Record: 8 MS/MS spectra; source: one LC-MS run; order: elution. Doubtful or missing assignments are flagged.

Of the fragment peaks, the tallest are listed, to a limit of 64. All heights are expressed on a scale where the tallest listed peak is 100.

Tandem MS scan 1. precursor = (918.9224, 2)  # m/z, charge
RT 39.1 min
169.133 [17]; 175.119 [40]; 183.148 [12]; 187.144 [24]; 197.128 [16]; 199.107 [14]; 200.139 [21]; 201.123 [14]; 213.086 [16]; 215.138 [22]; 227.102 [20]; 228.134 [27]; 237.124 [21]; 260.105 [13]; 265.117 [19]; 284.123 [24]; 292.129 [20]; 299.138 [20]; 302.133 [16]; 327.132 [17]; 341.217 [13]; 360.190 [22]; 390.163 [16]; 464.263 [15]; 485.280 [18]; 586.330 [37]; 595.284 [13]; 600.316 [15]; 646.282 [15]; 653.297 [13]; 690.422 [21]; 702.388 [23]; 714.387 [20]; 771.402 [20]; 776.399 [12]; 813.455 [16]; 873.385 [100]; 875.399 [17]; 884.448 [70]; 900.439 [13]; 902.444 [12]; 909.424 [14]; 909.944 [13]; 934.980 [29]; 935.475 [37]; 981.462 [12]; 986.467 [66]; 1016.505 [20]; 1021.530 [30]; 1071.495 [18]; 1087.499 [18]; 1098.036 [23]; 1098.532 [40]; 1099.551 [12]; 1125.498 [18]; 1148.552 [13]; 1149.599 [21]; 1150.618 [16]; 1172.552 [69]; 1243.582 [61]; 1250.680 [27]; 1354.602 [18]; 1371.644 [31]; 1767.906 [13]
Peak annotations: 175.119 (y1); 653.297 (y5); 873.385 (y7); 986.467 (y8); 1172.552 (y9); 1243.582 (y10); 1371.644 (y11); 302.133 (b3); 1354.602 (y11-NH3); 213.086 (b2-H2O); 284.123 (b3-H2O); 646.282 (b6-H2O); 909.424 (parent-H2O++)
Ranking:
1) ETAYQAWLGYYNSNR at M+1 | 99%
Chemical formula: C83H114N22O26; Cleavages seen: 8 of 14; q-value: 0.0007; Order not shown by the fragments: E1-A3, G9-Y10, Y11-N14

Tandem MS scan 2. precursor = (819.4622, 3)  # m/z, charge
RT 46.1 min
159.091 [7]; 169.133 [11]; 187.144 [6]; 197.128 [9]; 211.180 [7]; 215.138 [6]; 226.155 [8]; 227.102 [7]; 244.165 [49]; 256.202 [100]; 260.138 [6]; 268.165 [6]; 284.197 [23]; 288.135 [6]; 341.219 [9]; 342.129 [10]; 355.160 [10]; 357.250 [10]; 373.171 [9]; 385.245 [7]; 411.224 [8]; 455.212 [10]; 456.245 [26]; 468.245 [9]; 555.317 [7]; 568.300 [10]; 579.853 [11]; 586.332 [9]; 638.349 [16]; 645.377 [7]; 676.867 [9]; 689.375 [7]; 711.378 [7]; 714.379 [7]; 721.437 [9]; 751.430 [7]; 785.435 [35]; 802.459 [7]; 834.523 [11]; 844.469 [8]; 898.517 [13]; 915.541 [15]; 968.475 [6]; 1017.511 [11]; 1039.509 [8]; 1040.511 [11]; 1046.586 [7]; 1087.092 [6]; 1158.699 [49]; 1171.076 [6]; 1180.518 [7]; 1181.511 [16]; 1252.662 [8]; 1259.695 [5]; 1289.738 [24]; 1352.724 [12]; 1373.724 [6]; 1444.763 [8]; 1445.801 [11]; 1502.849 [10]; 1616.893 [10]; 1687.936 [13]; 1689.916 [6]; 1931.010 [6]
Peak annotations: 244.165 (y2); 357.250 (y3); 834.523 (y7); 1158.699 (y10); 579.853 (y10++); 1289.738 (y11); 645.377 (y11++); 1502.849 (y14); 1616.893 (y15); 1687.936 (y16); 844.469 (y16++); 1087.092 (y21++); 284.197 (b2); 341.219 (b3); 456.245 (b4); 555.317 (b5); 226.155 (y2-H2O); 638.349 (b6-H2O); 751.430 (b7-H2O); 256.202 (a2); 187.144 (TI-CO internal); 197.128 (TI-H2O internal); 215.138 (TI internal); 373.171 (GDVT internal); 385.245 (VTIA internal); 689.375 (PNIHNL internal)
Ranking:
1) [Carbamidomethyl]-LLGDVTIANGGVMPNIHNLLLPK | 65%

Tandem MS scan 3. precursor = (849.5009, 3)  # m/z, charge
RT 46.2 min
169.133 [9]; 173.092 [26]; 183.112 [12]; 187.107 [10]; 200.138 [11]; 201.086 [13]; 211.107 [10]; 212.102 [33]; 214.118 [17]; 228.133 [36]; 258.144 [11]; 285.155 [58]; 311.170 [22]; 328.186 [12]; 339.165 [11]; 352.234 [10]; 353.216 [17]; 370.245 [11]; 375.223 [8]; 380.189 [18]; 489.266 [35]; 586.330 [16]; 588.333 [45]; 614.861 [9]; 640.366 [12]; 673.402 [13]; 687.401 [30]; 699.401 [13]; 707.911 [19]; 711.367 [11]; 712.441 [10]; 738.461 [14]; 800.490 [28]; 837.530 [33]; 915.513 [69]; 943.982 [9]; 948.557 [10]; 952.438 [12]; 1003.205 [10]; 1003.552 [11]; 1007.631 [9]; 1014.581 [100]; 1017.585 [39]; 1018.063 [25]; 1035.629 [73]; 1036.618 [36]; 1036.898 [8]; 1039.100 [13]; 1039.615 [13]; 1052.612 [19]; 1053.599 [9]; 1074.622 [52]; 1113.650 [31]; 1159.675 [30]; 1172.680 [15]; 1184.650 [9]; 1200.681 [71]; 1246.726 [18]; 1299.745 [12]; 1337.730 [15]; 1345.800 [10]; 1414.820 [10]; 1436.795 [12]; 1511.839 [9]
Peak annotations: 375.223 (y3); 489.266 (y4); 588.333 (y5); 687.401 (y6); 800.490 (y7); 915.513 (y8); 1014.581 (y9); 1113.650 (y10); 1200.681 (y11); 1299.745 (y12); 1039.100 (y19++); 1074.622 (y20++); 1159.675 (y22++); 228.133 (b2); 285.155 (b3); 738.461 (b7); 837.530 (b8); 1035.629 (b10); 1246.726 (b12); 1345.800 (b13); 673.402 (b13++); 258.144 (y2-H2O); 211.107 (b2-NH3); 614.861 (b12-H2O++); 1414.820 (b14-H2O); 707.911 (b14-H2O++); 200.138 (a2); 1007.631 (a10); 187.107 (VS internal); 212.102 (PN internal); 214.118 (NV internal); 311.170 (PNV internal); 328.186 (VDL internal)
Ranking:
1) LNGIALRVPTPNVSVVDLVVNVEK at M+1 | 99%
Chemical formula: C114H197N31O34; Cleavages seen: 17 of 23; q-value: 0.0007; Order not shown by the fragments: L1-N2, L6-R7, P9-T10, P11-N12, V22-K24

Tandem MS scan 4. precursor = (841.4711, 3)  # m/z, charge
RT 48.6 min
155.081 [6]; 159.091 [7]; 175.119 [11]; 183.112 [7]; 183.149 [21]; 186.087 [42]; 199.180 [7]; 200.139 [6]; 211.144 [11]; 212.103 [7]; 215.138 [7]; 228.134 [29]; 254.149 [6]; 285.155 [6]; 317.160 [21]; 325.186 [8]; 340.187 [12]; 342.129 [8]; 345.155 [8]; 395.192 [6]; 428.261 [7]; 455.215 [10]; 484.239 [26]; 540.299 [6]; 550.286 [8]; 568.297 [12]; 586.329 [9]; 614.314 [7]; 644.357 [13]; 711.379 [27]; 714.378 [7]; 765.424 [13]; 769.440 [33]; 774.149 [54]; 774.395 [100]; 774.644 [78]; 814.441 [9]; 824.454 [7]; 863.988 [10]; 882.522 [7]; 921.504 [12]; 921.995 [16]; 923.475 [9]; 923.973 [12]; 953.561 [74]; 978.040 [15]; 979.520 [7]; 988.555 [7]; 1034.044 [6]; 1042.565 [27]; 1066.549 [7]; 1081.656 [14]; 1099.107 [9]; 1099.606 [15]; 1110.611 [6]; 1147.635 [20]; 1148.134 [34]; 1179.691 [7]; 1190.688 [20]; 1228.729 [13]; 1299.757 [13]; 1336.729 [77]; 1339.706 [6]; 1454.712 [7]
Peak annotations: 175.119 (y1); 644.357 (y6); 953.561 (y9); 1081.656 (y10); 1228.729 (y11); 1299.757 (y12); 863.988 (y16++); 921.504 (y17++); 978.040 (y18++); 1042.565 (y19++); 1099.107 (y20++); 1147.635 (y21++); 765.424 (y21+++); 228.134 (b2); 325.186 (b3); 1034.044 (y19-NH3++); 550.286 (b5-NH3); 200.139 (a2); 340.187 (PLE internal); 568.297 (PLELD internal); 1099.606 (y20++ isotope); 1148.134 (y21++ isotope)
Ranking:
1) INPLELDNEALAFKPVLGPMLAR at M+1 | 99%
Chemical formula: C115H189N29O32S; Cleavages seen: 12 of 22; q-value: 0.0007; Order not shown by the fragments: I1-N2, N8-L11, P15-L17, G18-A22

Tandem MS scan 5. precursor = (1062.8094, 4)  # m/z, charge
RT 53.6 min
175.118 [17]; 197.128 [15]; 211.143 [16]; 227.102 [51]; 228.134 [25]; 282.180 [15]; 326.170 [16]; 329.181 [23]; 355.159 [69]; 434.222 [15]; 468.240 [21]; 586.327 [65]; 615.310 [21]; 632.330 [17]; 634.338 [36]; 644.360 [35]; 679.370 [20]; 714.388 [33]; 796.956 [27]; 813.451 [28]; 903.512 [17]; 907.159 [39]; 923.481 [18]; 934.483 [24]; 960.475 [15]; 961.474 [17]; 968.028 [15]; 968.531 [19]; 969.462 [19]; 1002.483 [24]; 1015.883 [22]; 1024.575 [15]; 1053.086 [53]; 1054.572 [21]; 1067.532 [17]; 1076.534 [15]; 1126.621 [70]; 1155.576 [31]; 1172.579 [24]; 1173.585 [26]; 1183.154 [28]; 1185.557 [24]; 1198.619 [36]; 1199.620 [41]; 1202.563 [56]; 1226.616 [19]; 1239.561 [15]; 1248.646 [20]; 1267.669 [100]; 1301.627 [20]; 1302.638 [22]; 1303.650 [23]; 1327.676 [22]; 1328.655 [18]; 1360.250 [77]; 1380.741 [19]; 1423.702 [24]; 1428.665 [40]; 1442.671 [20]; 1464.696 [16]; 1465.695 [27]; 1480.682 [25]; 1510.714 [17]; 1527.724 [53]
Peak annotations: 934.483 (y9); 1267.669 (y12); 634.338 (y12++); 1380.741 (y13); 796.956 (y15++); 903.512 (y17++); 968.028 (y18++); 1024.575 (y19++); 1053.086 (y20++); 1126.621 (y21++); 1183.154 (y22++); 907.159 (y25+++); 228.134 (b3); 1202.563 (b12); 1428.665 (b14); 1527.724 (b15); 197.128 (VP internal); 211.143 (LP internal); 227.102 (EP internal); 326.170 (PEV internal); 355.159 (PEQ internal); 468.240 (PEQL internal); 615.310 (PEQLF internal); 968.531 (y18++ isotope)
Ranking:
1) LGGAGLDVFENEPEVPEQLFGLENVVLLPHVGSGTVETRK at M+2 | 90%
Chemical formula: C190H301N49O61; Cleavages seen: 14 of 39; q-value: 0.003; Order not shown by the fragments: L1-G3, A4-E12, P13-E14, P16-Q18, N24-V25, V26-L27, P29-V31, G32-K40

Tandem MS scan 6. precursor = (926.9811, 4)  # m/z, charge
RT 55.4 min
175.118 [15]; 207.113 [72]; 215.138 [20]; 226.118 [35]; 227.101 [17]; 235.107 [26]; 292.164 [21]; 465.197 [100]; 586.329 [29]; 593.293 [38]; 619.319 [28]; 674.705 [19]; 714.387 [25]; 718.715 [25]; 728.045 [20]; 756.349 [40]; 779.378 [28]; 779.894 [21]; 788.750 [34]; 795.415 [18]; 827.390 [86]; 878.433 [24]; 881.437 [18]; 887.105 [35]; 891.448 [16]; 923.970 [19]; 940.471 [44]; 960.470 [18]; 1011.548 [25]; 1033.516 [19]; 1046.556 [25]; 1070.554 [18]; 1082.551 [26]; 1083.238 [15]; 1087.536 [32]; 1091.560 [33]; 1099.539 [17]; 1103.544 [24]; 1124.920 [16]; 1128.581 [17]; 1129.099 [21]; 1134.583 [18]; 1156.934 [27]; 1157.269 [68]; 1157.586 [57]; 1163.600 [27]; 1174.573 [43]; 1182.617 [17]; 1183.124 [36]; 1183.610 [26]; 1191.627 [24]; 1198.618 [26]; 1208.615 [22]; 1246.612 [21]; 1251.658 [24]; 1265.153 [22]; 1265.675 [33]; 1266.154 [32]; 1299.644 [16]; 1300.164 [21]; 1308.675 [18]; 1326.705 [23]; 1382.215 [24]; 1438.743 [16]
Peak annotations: 465.197 (y4); 593.293 (y5); 756.349 (y6); 827.390 (y7); 940.471 (y8); 1087.536 (y9); 1174.573 (y10); 1156.934 (y29+++); 235.107 (b2); 1208.615 (b20++); 1265.153 (b21++); 1308.675 (b22++); 1382.215 (b23++); 1438.743 (b24++); 779.378 (y13-H2O++); 1300.164 (b22-NH3++); 207.113 (a2); 1157.269 (y29+++ isotope)
Ranking:
1) AYPQAWIRIIGFDNVRQVQC[Carbamidomethyl]ISFIAYKPEGY at M+2 | 90%
Chemical formula: C173H256N44O45S; Cleavages seen: 9 of 30; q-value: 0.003; Order not shown by the fragments: A1-Y2, P3-C20, P28-Y31

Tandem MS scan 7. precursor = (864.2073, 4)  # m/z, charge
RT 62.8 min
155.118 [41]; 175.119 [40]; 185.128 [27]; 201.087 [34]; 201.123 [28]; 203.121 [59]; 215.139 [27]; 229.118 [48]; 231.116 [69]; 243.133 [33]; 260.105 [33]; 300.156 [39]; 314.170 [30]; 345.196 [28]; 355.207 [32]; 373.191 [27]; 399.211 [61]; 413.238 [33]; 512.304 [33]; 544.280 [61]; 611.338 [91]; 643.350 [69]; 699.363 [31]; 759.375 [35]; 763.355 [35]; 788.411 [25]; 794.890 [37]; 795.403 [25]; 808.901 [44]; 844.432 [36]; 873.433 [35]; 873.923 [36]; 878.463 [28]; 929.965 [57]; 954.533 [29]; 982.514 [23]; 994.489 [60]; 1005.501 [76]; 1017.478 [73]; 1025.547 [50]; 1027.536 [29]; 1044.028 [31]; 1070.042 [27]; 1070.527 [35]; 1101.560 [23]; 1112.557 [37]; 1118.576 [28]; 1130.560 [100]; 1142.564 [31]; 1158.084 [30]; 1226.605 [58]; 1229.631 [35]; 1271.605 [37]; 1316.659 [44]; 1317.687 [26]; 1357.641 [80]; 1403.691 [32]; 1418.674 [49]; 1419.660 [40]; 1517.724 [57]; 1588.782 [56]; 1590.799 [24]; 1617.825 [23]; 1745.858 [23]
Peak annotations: 175.119 (y1); 399.211 (y3); 788.411 (y6); 1017.478 (y8); 1130.560 (y9); 1229.631 (y10); 1316.659 (y11); 1403.691 (y12); 1517.724 (y13); 759.375 (y13++); 808.901 (y14++); 1745.858 (y15); 873.433 (y15++); 929.965 (y16++); 994.489 (y17++); 1044.028 (y18++); 1158.084 (y20++); 1118.576 (y30+++); 231.116 (b2); 544.280 (b5); 643.350 (b6); 954.533 (b9); 1112.557 (y9-H2O); 203.121 (a2); 185.128 (IA internal); 201.087 (AE internal); 201.123 (IS internal); 215.139 (TI internal); 229.118 (EV internal); 243.133 (EI internal); 300.156 (AEV internal); 314.170 (IAE internal); 413.238 (IAEV internal); 611.338 (PTIAID internal)
Ranking:
1) VMIAEVPTIAIDLVEIEVNSSVLNDEFISHR at M+1 | 99%
Chemical formula: C153H250N38O50S; Cleavages seen: 20 of 30; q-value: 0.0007; Order not shown by the fragments: I3-E5, P7-I9, A10-I11, D12-L13, N24-D25, E26-I28, S29-H30

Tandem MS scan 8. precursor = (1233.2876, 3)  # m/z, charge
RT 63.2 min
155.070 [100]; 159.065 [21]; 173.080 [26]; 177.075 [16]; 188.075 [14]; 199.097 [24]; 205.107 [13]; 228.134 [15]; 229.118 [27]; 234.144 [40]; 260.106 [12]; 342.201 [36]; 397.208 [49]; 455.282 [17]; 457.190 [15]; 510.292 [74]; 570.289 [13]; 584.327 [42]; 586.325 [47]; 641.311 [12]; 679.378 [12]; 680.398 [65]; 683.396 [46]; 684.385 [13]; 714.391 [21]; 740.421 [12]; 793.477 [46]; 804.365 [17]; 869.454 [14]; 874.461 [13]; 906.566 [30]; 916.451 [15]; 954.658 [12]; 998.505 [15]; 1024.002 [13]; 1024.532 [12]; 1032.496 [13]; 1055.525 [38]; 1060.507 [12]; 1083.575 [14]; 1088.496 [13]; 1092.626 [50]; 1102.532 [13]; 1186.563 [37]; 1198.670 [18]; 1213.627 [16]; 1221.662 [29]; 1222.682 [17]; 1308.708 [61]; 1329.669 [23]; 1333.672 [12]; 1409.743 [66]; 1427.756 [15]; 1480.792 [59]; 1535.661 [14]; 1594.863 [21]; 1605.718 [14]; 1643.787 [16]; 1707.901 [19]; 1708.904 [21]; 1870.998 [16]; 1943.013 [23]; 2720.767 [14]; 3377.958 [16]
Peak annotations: 234.144 (y2); 397.208 (y3); 510.292 (y4); 680.398 (y6); 793.477 (y7); 906.566 (y8); 1092.626 (y10); 1221.662 (y11); 1308.708 (y12); 1409.743 (y13); 1480.792 (y14); 1707.901 (y16); 1870.998 (y17); 229.118 (b2); 342.201 (b3); 455.282 (b4); 584.327 (b5); 683.396 (b6); 740.421 (b7); 869.454 (b8); 998.505 (b9); 1055.525 (b10); 1186.563 (b11); 1083.575 (y20-H2O++); 228.134 (NL internal); 457.190 (PTEE internal); 641.311 (PTEELA internal); 1708.904 (y16 isotope)
Ranking:
1) VEILEVGEEGMPTEELAYNLATSEGEILGLLYSK at M+1 | 95%
Chemical formula: C164H262N36O58S; Cleavages seen: 23 of 33; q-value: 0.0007; Order not shown by the fragments: V1-E2, P12-A17, N19-L20, G25-E26, G29-L30, S33-K34

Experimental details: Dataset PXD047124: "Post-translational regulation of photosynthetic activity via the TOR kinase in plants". The biological material was derived from Nicotiana benthamiana. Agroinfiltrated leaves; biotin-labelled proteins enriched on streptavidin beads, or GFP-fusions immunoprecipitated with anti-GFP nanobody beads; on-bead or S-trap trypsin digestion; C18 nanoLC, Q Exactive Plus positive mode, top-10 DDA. The proteins were cleaved with trypsin. Frag. method: HCD.